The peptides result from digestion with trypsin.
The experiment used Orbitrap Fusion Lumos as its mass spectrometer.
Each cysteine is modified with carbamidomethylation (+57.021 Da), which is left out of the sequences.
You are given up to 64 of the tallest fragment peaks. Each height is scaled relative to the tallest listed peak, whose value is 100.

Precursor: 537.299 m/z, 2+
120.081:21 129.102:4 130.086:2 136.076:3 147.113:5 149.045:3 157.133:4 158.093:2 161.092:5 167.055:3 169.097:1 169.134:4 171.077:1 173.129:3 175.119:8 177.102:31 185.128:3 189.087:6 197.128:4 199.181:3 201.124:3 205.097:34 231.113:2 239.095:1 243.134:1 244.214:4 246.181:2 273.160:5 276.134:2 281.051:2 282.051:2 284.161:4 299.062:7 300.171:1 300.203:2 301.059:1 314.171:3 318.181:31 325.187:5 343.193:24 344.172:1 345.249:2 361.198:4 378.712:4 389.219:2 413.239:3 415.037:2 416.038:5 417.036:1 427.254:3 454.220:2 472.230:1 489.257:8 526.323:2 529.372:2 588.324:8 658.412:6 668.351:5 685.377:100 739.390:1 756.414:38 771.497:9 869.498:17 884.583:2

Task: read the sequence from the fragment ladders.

Precursor record: m/z 537.299 | charge 2+ | neutral mass 1072.583 Da.

The y ions, taken from the C-terminus, build up from water plus a proton (19.018):
y1 175.119: +156.101 = R
y2 361.198: +186.079 = W
y3 489.257: +128.059 = Q
y4 588.324: +99.067 = V
y5 685.377: +97.053 = P
y6 756.414: +71.037 = A
y7 869.498: +113.084 = L/I
MH+ minus the last y ion: 204.09 = a mass that would fit F + G

b series, reading in from the N-terminus, initial value a proton (1.007):
b2 205.097: +204.090 = a mass that would fit F + G
b3 318.181: +113.084 = L/I
b4 389.219: +71.038 = A

Putting the steps together: [204.090]LAPVQWR. This is not a full sequence. I and L are not distinguished.

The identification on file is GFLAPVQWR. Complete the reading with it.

204.090 Da is GF, whose residues add up to 204.090.
Calculated mass 1072.582 Da; observed 1072.583 Da.

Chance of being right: 0.99
Fragment ions: immonium F 120.081, internal LA-CO 157.133, y1-NH3 158.093, internal AP 169.097, internal PV-CO 169.134, y1 175.119, a2 177.102, internal LA 185.128, internal PV 197.128, b2 205.097, b3-H2O 300.171, b3 318.181, internal PVQ 325.187, y5++ 343.193, y2-NH3 344.172, y2 361.198, y6++ 378.712, b4 389.219, y3-NH3 472.230, y3 489.257, y4 588.324, y5-NH3 668.351, y5 685.377, y6-NH3 739.390, y6 756.414, y7 869.498